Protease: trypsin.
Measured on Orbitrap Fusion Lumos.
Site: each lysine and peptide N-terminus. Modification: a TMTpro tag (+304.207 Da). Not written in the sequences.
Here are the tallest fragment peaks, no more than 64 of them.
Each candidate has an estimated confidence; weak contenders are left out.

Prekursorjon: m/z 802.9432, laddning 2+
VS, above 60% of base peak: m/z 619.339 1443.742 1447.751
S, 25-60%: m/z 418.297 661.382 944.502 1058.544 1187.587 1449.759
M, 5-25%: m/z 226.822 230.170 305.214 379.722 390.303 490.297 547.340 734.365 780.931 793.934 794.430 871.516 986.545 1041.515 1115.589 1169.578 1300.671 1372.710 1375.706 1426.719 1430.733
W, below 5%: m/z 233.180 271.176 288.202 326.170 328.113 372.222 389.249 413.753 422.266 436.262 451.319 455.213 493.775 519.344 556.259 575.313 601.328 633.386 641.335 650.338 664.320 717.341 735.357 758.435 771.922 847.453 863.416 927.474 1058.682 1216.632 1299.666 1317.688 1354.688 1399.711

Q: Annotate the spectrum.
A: 271.176 -> y2-NH3, 288.202 -> y2, 305.214 -> intact tag, 326.170 -> internal PID, 372.222 -> y3-NH3, 389.249 -> y3, 390.303 -> a1, 418.297 -> b1, 455.213 -> internal PIDE, 490.297 -> y4, 519.344 -> a2, 547.340 -> b2, 556.259 -> internal PIDET, 601.328 -> y5-H2O, 619.339 -> y5, 633.386 -> a3, 661.382 -> b3, 717.341 -> y6-NH3, 734.365 -> y6, 758.435 -> b4, 793.934 -> parent-H2O++, 794.430 -> parent-NH3++, 847.453 -> y7, 871.516 -> b5, 927.474 -> y8-NH3, 944.502 -> y8, 986.545 -> b6, 1041.515 -> y9-NH3, 1058.544 -> y9, 1115.589 -> b7, 1169.578 -> y10-H2O, 1187.587 -> y10, 1216.632 -> b8, 1299.666 -> b9-H2O, 1317.688 -> b9

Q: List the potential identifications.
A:
#1 IENPIDETTLR (0.99)

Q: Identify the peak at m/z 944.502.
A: Peak at m/z 944.502, assigned y8: the last 8 residues (PIDETTLR), charge 1+.

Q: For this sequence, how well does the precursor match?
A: Referenced to the computed m/z of 802.9444, the error is -1.5 ppm.

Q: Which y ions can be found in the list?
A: y2, y3, y4, y5, y6, y7, y8, y9 and y10.

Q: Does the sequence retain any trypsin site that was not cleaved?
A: No missed cleavages.